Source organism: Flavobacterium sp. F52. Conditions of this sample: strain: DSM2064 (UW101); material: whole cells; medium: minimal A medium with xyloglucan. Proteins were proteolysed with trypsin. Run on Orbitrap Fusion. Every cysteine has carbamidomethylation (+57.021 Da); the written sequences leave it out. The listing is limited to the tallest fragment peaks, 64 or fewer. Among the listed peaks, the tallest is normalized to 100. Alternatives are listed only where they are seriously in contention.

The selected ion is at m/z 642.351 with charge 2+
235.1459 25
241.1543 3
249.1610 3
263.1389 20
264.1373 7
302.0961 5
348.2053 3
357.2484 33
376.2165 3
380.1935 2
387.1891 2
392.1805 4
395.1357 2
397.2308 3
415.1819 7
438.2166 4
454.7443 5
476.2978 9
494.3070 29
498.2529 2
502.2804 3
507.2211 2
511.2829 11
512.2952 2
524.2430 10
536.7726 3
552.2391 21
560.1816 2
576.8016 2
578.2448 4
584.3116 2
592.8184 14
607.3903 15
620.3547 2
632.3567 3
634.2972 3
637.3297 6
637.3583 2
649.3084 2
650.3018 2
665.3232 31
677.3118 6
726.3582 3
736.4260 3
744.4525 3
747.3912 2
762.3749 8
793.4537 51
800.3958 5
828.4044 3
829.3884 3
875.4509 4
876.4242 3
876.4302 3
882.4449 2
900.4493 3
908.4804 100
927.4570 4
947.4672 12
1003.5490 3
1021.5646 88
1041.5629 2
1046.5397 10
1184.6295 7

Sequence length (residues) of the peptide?
11 residues in total.

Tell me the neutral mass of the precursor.
1282.687 Da, the result of (m/z minus 1.00728) times 2.

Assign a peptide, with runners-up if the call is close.
1) VYIDGEIHPIK, probability 0.99

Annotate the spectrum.
y3 = 357.25, y4 = 494.31, y5 = 607.39, y6 = 736.43, y7 = 793.45, y7^2 = 397.23, y8 = 908.48, y8^2 = 454.74, y9 = 1021.56, y9^2 = 511.28, y10 = 1184.63, y10^2 = 592.82, b2 = 263.14, b6 = 677.31, b8 = 927.46, y4-H2O = 476.30, y9-H2O = 1003.55, y9-H2O^2 = 502.28, a2 = 235.15, int(DGE) = 302.10, int(EIH) = 380.19, int(YID) = 392.18, int(IDGE) = 415.18

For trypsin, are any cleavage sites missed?
Zero.

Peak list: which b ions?
b2, b6 and b8.